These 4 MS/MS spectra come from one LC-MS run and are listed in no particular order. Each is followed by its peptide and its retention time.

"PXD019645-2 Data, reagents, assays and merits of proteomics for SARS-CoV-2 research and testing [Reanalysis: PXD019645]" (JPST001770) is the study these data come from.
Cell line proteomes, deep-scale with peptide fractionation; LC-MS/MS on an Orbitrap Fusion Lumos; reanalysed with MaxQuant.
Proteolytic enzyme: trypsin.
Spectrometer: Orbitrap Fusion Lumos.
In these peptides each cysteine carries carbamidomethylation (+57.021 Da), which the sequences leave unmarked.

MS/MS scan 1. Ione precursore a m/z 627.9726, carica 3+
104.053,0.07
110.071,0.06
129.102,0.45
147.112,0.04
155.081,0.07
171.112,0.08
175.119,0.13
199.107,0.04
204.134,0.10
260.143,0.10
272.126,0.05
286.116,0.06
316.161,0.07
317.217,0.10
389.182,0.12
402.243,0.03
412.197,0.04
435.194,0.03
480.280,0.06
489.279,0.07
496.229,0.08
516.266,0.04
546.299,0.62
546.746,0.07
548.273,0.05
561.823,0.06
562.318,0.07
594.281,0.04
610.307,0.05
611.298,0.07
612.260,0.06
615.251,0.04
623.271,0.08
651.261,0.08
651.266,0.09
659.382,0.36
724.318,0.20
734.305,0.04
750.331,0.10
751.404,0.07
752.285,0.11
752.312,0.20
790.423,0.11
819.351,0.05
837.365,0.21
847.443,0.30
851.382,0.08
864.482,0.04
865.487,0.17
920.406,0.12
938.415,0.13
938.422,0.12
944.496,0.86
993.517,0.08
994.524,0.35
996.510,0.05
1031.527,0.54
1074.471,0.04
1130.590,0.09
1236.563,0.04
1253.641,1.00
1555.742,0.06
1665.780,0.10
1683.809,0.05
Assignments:
y1+ +R 175.119
y3+ +IN 402.243
y4+ +S 489.279
y5+ +G 546.299
y6+ +L 659.382
y7+ +M 790.423
y8+ +G 847.443
y9+ +P 944.496
y10+ +S 1031.527
y10++ 516.266
y11+ +V 1130.590
y14+ +CQH 1555.742
y15+ +Q 1683.809
b2+ +TP 199.107
b5+ +QCQ 615.251
b6+ +H 752.312
b7+ +V 851.382
b8+ +S 938.415
b10++ +PG 546.746
b11++ +M 612.260
y15-H2O+ 1665.780
b6-H2O+ 734.305
b8-H2O+ 920.406
b10-H2O+ 1074.471
a2+ 171.112
a6+ 724.318
int(PG) 155.081
int(MLGS) 389.182
int(PQCQH) 651.266
int(PQCQHV) 750.331
immonium M 104.053
immonium H 110.071
ID: TPQCQHVSPGMLGSINR (confidence 0.99)
Elution time: 7.9 minutes

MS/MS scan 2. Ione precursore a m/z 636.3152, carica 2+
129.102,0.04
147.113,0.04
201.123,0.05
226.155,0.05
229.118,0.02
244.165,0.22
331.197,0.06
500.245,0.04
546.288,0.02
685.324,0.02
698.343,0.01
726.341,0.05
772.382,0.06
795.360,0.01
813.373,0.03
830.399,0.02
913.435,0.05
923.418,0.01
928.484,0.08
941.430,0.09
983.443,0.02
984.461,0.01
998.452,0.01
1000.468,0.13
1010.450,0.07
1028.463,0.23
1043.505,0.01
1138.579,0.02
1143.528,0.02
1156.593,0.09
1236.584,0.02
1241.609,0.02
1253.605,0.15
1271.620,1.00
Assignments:
y1+ +K 147.113
y2+ +P 244.165
y3+ +S 331.197
y5+ +SQ 546.288
y7+ +PE 772.382
y8+ +R 928.484
y9+ +D 1043.505
y10+ +L 1156.593
b2+ +DL 229.118
b4+ +DR 500.245
b6+ +PE 726.341
b7+ +S 813.373
b8+ +Q 941.430
b9+ +S 1028.463
y1-H2O+ 129.102
y2-H2O+ 226.155
y10-H2O+ 1138.579
b7-H2O+ 795.360
b8-H2O+ 923.418
b9-H2O+ 1010.450
a2+ 201.123
a6+ 698.343
a8+ 913.435
a9+ 1000.468
parent+ 1271.620
ID: DLDRPESQSPK (confidence 0.99)
Elution time: 4.0 minutes

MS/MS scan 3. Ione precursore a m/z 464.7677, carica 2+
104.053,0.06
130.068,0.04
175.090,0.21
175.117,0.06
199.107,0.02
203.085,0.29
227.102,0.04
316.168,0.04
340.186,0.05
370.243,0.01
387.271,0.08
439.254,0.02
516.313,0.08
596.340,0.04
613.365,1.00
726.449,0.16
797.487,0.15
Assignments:
y1+ +R 175.117
y3+ +LV 387.271
y4+ +E 516.313
y5+ +P 613.365
y6+ +L 726.449
y7+ +A 797.487
b2+ +MA 203.085
b3+ +L 316.168
y3-NH3+ 370.243
y5-NH3+ 596.340
a2+ 175.090
int(PE-CO) 199.107
int(PE) 227.102
int(LPE) 340.186
int(PELV) 439.254
immonium M 104.053
ID: MALPELVR (confidence 0.99)
Elution time: 11.7 minutes

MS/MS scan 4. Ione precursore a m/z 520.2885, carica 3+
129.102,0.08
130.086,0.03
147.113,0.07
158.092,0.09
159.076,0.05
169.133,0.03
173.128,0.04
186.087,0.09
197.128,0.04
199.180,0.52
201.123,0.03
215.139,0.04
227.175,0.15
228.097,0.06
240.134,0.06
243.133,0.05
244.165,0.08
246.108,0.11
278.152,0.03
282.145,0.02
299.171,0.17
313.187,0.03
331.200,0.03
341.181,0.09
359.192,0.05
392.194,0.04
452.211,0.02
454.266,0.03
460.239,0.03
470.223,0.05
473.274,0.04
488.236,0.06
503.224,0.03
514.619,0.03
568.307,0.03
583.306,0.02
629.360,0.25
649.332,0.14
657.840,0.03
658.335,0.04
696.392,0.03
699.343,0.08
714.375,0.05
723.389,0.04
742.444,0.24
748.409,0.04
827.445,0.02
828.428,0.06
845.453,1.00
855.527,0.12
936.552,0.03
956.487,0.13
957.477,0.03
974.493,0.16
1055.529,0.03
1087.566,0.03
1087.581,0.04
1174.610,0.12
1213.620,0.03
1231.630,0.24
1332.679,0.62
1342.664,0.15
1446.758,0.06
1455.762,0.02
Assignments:
y1+ +K 147.113
y2+ +M 278.152
y3+ +N 392.194
y5+ +KE 649.332
y6+ +V 748.409
y7+ +P 845.453
y8+ +E 974.493
y9+ +L 1087.581
y10+ +S 1174.610
y11+ +G 1231.630
y12+ +T 1332.679
y13++ +L 723.389
b2+ +LL 227.175
y1-H2O+ 129.102
y1-NH3+ 130.086
y4-H2O+ 503.224
y7-H2O+ 827.445
y7-NH3+ 828.428
y8-H2O+ 956.487
y8-NH3+ 957.477
y11-H2O+ 1213.620
y12-H2O++ 657.840
y12-NH3++ 658.335
y13-H2O++ 714.375
b5-H2O+ 454.266
b7-H2O+ 696.392
a2+ 199.180
int(TG) 159.076
int(PV-CO) 169.133
int(SL-CO) 173.128
int(PV) 197.128
int(SL) 201.123
int(LT) 215.139
int(TGS-H2O) 228.097
int(LE) 243.133
int(TGS) 246.108
int(LTGS) 359.192
int(PVKEN) 568.307
int(PVKENM) 699.343
ID: LLTGSLEPVKENMK (confidence 0.99)
Elution time: 8.8 minutes